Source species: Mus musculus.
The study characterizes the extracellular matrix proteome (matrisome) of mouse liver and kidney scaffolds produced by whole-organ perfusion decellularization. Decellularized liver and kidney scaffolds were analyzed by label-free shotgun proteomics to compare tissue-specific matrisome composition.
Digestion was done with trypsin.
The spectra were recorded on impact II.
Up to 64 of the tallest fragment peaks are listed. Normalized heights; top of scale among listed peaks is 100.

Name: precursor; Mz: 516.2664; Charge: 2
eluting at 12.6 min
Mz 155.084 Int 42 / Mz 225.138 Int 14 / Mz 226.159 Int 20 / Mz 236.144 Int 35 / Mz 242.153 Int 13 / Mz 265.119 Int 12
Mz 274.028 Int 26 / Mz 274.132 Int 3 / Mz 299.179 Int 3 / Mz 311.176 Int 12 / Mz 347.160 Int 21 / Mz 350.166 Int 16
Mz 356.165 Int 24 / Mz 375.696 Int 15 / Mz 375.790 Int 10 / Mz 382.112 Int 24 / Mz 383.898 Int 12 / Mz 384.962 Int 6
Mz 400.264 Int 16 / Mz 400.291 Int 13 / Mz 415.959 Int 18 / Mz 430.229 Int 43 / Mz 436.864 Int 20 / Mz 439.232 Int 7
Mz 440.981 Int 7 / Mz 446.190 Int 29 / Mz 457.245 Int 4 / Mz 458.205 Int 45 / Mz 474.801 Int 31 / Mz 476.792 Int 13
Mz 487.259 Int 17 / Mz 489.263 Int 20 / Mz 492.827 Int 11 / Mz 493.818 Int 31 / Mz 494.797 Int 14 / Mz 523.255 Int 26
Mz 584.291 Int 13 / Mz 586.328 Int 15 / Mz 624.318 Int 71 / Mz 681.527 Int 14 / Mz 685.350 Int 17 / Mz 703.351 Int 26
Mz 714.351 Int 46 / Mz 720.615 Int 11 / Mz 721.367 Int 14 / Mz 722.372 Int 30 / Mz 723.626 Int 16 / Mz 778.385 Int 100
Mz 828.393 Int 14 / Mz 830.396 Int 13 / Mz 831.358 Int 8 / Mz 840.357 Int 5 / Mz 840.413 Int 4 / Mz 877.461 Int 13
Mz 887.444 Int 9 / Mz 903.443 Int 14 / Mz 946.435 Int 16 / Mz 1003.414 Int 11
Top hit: GPVGPHGP[Oxidation]P[Oxidation]GK (prob. 85%)
Molecular formula: C45H70N14O14
Calculated mass: 1030.5196 Da
Share of listed intensity explained: 35%
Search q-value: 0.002
From protein: Collagen alpha-1(III) chain (Col3a1, P08121)
Organism: Mus musculus
Order not fixed by the main ion series: G1-P2, G10-K11
Peak annotations: 155.084 b2; 226.159 a3; 236.144 b3-H2O; 311.176 b4; 430.229 y4; 439.232 y9^2; 487.259 y5; 584.291 b7-H2O; 624.318 y6; 721.367 y7; 778.385 y8; 828.393 b9; 877.461 y9